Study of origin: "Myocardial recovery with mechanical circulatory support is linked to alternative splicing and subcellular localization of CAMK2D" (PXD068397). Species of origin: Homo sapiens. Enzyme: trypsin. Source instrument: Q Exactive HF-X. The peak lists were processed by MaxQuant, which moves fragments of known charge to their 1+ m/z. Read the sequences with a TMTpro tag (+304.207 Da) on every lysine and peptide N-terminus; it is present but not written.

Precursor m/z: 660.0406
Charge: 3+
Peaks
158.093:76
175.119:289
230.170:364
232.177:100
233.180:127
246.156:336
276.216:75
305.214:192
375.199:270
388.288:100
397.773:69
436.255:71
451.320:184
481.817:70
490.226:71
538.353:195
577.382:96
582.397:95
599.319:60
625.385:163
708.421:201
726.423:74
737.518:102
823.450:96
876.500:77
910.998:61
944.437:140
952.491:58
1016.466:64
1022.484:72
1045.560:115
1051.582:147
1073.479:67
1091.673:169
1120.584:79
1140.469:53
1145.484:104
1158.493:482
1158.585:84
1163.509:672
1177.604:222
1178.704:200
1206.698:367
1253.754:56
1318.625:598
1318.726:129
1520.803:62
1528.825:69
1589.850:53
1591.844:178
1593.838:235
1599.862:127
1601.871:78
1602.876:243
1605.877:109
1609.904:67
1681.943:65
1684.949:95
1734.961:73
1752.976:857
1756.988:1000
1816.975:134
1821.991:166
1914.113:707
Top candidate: KGPAEDM[+15.9949]SSK 0.90
Mods: oxidation on M7
Monoisotopic mass: 1977.1023 Da
Intensity explained: 20%
Cleavages seen: 8 of 9
Precursor neutral mass: 1977.100 Da
Order not shown by the fragments: P3-A4
Marked peaks: intact tag = 305.214 | b2++ = 397.773 | y1 = 451.320 | b4++ = 481.817 | y2 = 538.353 | y3 = 625.385 | y4-CH4SO = 708.421 | b1 = 737.518 | y5-CH4SO = 823.450 | y6-CH4SO = 952.491 | b5 = 1091.673 | y8-CH4SO = 1120.584 | y9-CH4SO = 1177.604 | a6 = 1178.704 | b6 = 1206.698